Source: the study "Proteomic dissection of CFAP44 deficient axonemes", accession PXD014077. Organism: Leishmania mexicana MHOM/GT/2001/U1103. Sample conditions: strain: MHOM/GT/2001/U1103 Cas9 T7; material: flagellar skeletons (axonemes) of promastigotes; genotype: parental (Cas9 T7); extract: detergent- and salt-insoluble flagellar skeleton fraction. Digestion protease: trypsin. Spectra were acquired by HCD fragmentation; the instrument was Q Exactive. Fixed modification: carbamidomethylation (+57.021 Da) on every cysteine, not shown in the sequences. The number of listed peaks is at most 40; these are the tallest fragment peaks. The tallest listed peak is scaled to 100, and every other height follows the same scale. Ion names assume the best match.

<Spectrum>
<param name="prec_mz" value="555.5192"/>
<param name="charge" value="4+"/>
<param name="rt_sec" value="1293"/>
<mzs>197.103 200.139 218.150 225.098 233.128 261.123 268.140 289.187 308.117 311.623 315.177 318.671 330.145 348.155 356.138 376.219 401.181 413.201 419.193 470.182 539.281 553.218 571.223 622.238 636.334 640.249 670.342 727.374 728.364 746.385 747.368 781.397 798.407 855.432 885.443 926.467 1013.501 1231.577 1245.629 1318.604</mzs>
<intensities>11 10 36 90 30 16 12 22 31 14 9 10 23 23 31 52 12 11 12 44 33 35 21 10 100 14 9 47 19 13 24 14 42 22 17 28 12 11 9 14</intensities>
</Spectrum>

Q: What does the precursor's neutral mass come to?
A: 2218.048 Da [(m/z − 1.00728) × 4].

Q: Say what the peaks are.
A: a2 197.103, y2-H2O 200.139, y2 218.150, b2 225.098, internal PY-CO 233.128, internal PY 261.123, y3 289.187, internal GTR 315.177, y6^2 318.671, internal PYS-H2O 330.145, internal PYS 348.155, b3 356.138, y4 376.219, internal PTVD 413.201, internal PYSA 419.193, b4 470.182, y5 539.281, b5-H2O 553.218, b5 571.223, y6 636.334, b6-H2O 640.249, y7-H2O 746.385, y7-NH3 747.368, y15^2 781.397

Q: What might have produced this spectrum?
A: HSMNTSAGTRPTVDQPYSAAK (confident)

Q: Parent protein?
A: Uncharacterized protein (LMXM_04_0050, E9AJY9), residues 346 to 366.

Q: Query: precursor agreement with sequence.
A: The calculated m/z comes out at 555.5182, for an error of +1.8 ppm.